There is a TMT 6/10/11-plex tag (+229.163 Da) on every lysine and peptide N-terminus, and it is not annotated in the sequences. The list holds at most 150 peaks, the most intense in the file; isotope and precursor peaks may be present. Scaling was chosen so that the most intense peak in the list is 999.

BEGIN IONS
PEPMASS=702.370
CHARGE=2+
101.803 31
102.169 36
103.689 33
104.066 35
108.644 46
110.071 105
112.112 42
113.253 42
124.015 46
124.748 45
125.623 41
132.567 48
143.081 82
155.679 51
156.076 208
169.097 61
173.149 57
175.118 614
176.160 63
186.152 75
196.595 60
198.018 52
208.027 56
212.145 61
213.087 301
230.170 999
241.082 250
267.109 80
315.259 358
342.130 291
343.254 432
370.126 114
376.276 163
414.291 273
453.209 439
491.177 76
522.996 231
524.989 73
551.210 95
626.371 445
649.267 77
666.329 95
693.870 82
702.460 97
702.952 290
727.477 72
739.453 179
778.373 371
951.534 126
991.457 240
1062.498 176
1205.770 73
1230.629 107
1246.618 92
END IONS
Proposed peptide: IAPDLPDYDR, probability 98%
Mods: only the fixed ones
Elemental formula: C60[13C]4H99N14[15N]O20
Calculated mass: 1402.7295 Da
Share of listed intensity explained: 55%
Bond coverage: 6 of 9
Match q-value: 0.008
From protein: Leucine rich repeats and calponin homology domain containing 3 (LRCH3, A0A8C0TUW7)
Protein positions: 277-286
Taxon: Canis lupus
Observed mass: 1402.725 Da
Residues the ladder does not order: P3-D4, P6-D7, Y8-D9
Peak annotations: y1 175.118, y3 453.209, y6 778.373, b1 343.254, b2 414.291, b4 626.371, b5 739.453, b7 951.534, y4-17 551.210, a1 315.259, internal AP 169.097, internal PD 213.087, internal PDYD 491.177, cleaved tag 230.170

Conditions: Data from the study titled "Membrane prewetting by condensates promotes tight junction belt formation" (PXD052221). Organism of origin: Canis lupus familiaris. Experimental condition: strain: MDCK-II. Peptides were generated by digestion with trypsin. Instrument for these spectra: Orbitrap Fusion Lumos.